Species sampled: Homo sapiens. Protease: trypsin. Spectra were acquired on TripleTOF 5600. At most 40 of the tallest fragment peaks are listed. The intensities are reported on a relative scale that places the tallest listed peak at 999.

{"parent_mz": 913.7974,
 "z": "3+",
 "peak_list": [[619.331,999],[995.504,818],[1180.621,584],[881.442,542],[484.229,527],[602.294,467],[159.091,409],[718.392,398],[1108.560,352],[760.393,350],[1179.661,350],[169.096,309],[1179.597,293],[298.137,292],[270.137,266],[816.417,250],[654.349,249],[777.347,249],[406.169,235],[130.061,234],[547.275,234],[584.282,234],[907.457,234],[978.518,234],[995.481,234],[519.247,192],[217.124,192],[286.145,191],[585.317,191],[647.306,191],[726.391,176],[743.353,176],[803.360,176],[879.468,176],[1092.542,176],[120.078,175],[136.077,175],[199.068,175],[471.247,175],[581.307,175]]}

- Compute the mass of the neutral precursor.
  Result 2738.370 Da; calc: (m/z − 1.00728) × 3.

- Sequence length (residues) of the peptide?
  A total of 23 residues.

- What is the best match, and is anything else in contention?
  YNQIQLFAPAEWVALNYVPFAER
Match confidence: 99%

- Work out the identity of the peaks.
  y5+ (619.33), y8+ (995.50), y7+ (881.44), y5-NH3+ (602.29), immonium W (159.09), y6+ (718.39), y9+ (1108.56), b6+ (760.39), int. AP (169.10), y10+ (1179.60), int. PAE (298.14), b3+ (406.17), b7+ (907.46), b8+ (978.52), b4+ (519.25), y2-H2O+ (286.15), b5+ (647.31), b6-NH3+ (743.35), a7+ (879.47), immonium F (120.08), immonium Y (136.08), y10-H2O++ (581.31)

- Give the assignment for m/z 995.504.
  At m/z 995.504: y8+, corresponding to the last 8 residues (NYVPFAER), charge 1+.

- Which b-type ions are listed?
  b3, b4, b5, b6, b7 and b8.

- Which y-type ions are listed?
  y5, y6, y7, y8, y9 and y10.